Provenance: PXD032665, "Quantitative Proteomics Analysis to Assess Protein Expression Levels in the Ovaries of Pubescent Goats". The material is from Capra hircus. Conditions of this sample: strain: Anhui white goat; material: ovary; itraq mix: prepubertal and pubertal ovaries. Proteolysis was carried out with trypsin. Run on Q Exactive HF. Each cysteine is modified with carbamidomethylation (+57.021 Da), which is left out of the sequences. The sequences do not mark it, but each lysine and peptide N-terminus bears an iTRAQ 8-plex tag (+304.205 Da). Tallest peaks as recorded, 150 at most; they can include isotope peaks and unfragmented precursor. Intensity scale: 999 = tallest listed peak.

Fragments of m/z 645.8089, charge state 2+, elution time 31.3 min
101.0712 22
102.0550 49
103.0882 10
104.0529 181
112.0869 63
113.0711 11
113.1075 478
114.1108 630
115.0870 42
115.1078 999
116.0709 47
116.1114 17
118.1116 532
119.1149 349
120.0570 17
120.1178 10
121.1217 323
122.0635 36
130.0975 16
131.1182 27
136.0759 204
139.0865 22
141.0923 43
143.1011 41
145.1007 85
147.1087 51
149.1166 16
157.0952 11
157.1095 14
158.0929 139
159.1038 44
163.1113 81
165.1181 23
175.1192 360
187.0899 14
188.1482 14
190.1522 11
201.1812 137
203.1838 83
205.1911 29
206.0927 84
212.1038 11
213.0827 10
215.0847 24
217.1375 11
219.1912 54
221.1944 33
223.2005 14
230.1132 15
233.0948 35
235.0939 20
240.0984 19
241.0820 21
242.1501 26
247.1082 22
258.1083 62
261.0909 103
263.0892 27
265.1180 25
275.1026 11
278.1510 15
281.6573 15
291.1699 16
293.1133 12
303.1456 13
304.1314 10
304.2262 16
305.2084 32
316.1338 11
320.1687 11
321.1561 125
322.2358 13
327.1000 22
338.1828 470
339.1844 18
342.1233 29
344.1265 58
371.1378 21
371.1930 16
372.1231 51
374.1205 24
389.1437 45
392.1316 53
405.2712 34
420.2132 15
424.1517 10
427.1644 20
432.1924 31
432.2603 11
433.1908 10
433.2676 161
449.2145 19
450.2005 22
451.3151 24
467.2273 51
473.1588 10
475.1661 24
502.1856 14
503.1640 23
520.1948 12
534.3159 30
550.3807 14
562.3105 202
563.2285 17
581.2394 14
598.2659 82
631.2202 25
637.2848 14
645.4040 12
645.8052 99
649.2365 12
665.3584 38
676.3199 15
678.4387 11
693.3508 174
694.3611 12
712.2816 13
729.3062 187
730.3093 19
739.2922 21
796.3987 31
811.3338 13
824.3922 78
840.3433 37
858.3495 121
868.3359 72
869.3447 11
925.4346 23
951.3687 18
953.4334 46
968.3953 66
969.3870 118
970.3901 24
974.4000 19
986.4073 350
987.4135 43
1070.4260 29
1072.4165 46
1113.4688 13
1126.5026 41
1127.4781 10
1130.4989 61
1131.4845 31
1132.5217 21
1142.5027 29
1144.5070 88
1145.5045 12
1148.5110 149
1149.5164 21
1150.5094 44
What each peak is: 175.12 = y1; 338.18 = y2; 467.23 = y3; 598.27 = y4; 729.31 = y5; 858.35 = y6; 433.27 = b1; 562.31 = b2; 693.35 = b3; 824.39 = b4; 953.43 = b5; 157.11 = y1-H2O; 158.09 = y1-NH3; 321.16 = y2-NH3; 449.21 = y3-H2O; 450.20 = y3-NH3; 581.24 = y4-NH3; 712.28 = y5-NH3; 840.34 = y6-H2O; 676.32 = b3-NH3; 405.27 = a1; 534.32 = a2; 665.36 = a3; 796.40 = a4; 637.28 = parent-NH3++; 645.81 = parent++; 233.09 = EM-CO internal; 235.09 = MM-CO internal; 261.09 = EM internal; 263.09 = MM internal; 265.12 = EY-CO internal; 275.10 = EY-H2O internal; 293.11 = EY internal; 374.12 = EMM-H2O internal; 392.13 = EMM internal; 424.15 = MEY internal; 101.07 = imm. Q; 102.06 = imm. E; 104.05 = imm. M; 112.09 = imm. R-NH3; 136.08 = imm. Y; 113.11 = reporter; 114.11 = reporter; 115.11 = reporter; 116.11 = reporter; 118.11 = reporter; 119.11 = reporter; 120.12 = reporter; 121.12 = reporter; 339.18 = y2 isotope; 730.31 = y5 isotope
Top candidate: QEMMEYR
Reliability: 99%
Modifications: only the fixed ones | Chemical formula: C47[13C]7H87N14[15N]O17S2 | Share of listed intensity explained: 67% | Bond coverage: 6 of 6 | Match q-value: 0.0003 | Residues the ladder does not order: none